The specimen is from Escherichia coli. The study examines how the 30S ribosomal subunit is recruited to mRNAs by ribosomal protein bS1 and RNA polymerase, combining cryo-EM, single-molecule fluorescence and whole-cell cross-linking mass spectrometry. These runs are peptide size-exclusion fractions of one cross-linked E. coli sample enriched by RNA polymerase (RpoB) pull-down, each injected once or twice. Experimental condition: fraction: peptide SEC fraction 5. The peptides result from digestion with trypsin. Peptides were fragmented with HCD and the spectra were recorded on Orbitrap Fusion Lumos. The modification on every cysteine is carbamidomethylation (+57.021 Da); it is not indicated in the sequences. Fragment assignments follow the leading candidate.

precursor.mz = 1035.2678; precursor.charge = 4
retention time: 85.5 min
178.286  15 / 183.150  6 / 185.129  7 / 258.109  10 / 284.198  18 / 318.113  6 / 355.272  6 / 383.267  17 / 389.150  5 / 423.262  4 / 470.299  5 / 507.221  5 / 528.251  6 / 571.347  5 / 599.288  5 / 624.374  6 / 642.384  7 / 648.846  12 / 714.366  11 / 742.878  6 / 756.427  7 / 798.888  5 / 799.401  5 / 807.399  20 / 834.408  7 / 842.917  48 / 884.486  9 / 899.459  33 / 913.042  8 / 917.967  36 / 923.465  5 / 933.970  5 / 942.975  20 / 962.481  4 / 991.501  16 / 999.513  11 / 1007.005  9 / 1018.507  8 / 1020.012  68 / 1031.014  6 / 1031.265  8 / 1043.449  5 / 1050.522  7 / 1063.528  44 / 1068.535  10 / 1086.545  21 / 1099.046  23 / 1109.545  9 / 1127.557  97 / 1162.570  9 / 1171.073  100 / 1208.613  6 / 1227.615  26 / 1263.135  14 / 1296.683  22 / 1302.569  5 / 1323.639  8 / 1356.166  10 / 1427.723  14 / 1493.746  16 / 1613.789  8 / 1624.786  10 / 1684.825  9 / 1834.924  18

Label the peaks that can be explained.
423.26 = y3 +YLK | 923.47 = y7 | 1109.55 = y8 +W | 1208.61 = y9 +V | 1323.64 = y10 +D | 1493.75 = y12 +GL | 1624.79 = y13 +M | 1834.92 = y15 +PI | 917.97 = y15^2 | 991.50 = y16^2 +F | 1020.01 = y17^2 +G | 1063.53 = y18^2 +S | 1099.05 = y19^2 +A | 1127.56 = y20^2 +G | 1171.07 = y21^2 +S | 1227.62 = y22^2 +I | 1263.14 = y23^2 +A | 1356.17 = y25^2 +GE | 185.13 = b2 +LA | 284.20 = b3 +V | 383.27 = b4 +V | 470.30 = b5 +S | 571.35 = b6 +T | 642.38 = b7 +A | 756.43 = b8 +N | 884.49 = b9 +Q | 999.51 = b10 +D | 1086.55 = b11 +S | 1296.68 = b13 +PL | 1427.72 = b14 +M | 1613.79 = b16 +GE | 1684.83 = b17 +A | 1162.57 = y21-NH3^2 | 624.37 = b7-H2O | 1068.54 = b11-H2O | 355.27 = a4 | 1031.01 = p-NH3^4 | 258.11 = int(GEA) | 318.11 = int(MGE) | 389.15 = int(MGEA) | 528.25 = int(PLMGE) | 599.29 = int(PLMGEA) | 1031.27 = p-NH3^4 iso1

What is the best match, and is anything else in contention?
- LAVVSTANQDSPLMGEAISGASGFPIMGLDVWEHAYYLK [very high, 99%]

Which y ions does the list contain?
y3, y7, y8, y9, y10, y12, y13, y15, y16, y17, y18, y19, y20, y21, y22, y23 and y25.

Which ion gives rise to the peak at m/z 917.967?
The peak at m/z 917.967 is assigned to y15^2, which represents the last 15 residues (PIMGLDVWEHAYYLK), charge 2+.